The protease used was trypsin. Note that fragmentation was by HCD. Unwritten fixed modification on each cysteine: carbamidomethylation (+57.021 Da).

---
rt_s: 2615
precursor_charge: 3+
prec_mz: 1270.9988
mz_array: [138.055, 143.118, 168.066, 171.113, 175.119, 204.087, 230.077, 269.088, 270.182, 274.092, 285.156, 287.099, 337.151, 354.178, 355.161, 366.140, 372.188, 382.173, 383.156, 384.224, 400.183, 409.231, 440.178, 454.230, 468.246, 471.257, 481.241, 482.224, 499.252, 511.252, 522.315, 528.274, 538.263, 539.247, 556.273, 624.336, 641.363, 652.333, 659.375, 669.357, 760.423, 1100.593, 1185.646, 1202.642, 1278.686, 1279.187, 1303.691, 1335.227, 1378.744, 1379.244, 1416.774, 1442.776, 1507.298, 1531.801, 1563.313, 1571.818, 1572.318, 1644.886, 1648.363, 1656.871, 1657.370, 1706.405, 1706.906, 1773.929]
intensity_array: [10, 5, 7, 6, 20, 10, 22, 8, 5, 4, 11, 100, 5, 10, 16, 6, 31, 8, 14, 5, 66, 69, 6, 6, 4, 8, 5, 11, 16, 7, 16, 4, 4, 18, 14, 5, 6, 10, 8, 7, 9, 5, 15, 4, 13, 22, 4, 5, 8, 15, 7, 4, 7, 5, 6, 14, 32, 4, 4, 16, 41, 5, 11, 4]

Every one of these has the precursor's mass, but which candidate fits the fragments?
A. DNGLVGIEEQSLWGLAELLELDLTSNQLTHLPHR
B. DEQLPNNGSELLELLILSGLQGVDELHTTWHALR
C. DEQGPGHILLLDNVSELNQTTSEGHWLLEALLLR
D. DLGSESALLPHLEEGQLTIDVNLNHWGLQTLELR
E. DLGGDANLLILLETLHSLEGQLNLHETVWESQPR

Option: A; peptide: DNGLVGIEEQSLWGLAELLELDLTSNQLTHLPHR.

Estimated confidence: confident, 99%
Peak assignments:
| m/z | ion |
|---|---|
| 287.099 | b3+ |
| 409.231 | y3+ |
| 400.183 | b4+ |
| 1657.370 | y29++ iso1 |
| 1572.318 | y27++ iso1 |
| 372.188 | a4+ |
| 1279.187 | y22++ iso1 |
| 230.077 | b2+ |
| 175.119 | y1+ |
| 539.247 | b6-NH3+ |
| 499.252 | b5+ |
| 1656.871 | y29++ |
| 522.315 | y4+ |
| 1185.646 | y21++ |
| 1379.244 | y24++ iso1 |
| 556.273 | b6+ |
| 383.156 | b4-NH3+ |
| 1571.818 | y27++ |
| 1278.686 | y22++ |
| 1706.906 | y30++ iso1 |
| 482.224 | b5-NH3+ |
| 285.156 | internal NGL |
| 652.333 | b7-NH3+ |
| 760.423 | y6+ |
| 382.173 | b4-H2O+ |
| 471.257 | a5+ |
| 659.375 | y5+ |
| 1378.744 | y24++ |
| 269.088 | b3-H2O+ |
| 669.357 | b7+ |
| 1416.774 | y12+ |
| 1507.298 | y26++ |
| 1563.313 | y27-NH3++ |
| 641.363 | a7+ |
| 171.113 | internal GL |
| 270.182 | internal GLV |
| 481.241 | b5-H2O+ |
| 1100.593 | y19++ |
| 143.118 | internal GL-CO |
| 384.224 | internal NGLV |
| 1531.801 | y13+ |
| 1335.227 | y23++ |
| 1706.405 | y30++ |
| 1303.691 | y11+ |
| 538.263 | b6-H2O+ |
| 1648.363 | y29-NH3++ |
| 1442.776 | y25++ |
| 1644.886 | y14+ |
| 1773.929 | y15+ |
| 1202.642 | y10+ |